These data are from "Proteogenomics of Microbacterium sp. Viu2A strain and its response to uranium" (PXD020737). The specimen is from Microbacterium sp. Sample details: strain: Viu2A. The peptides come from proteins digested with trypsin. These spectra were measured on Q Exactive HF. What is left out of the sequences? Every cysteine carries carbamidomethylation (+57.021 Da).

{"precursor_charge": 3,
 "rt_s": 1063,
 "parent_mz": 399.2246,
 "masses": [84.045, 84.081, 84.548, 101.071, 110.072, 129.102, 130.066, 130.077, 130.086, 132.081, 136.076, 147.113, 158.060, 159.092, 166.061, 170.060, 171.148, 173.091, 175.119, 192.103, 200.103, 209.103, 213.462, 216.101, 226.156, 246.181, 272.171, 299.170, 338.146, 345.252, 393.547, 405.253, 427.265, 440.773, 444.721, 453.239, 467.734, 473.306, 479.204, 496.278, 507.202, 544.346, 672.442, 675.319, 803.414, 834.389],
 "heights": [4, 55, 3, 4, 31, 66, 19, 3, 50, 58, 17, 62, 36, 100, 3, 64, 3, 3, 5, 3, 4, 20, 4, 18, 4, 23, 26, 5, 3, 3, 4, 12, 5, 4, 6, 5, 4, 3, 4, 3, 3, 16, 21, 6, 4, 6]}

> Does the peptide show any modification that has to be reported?
No modification to report.

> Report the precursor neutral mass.
The m/z less the proton mass (1.00728), all multiplied by 3, is 1194.652 Da.

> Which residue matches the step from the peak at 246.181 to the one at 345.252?
With a residue mass of 99.068, valine (V) matches the gap of 99.071.

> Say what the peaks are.
147.113 -> y1, 246.181 -> y2, 345.252 -> y3, 473.306 -> y4, 544.346 -> y5, 672.442 -> y6, 405.253 -> y7++, 440.773 -> y8++, 129.102 -> y1-H2O, 130.086 -> y1-NH3, 834.389 -> b7-NH3, 393.547 -> precursor-NH3+++, 200.103 -> internal AQ, 209.103 -> internal AH, 299.170 -> internal AQV, 338.146 -> internal EAH, 427.265 -> internal KAQV, 84.045 -> E-H2O immonium, 84.081 -> K-NH3 immonium, 101.071 -> Q immonium, 110.072 -> H immonium, 159.092 -> W immonium

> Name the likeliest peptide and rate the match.
WEAHKAQVVK
Confidence: 0.99
Lower-ranked matches: n/a

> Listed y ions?
y1, y2, y3, y4, y5, y6, y7 and y8.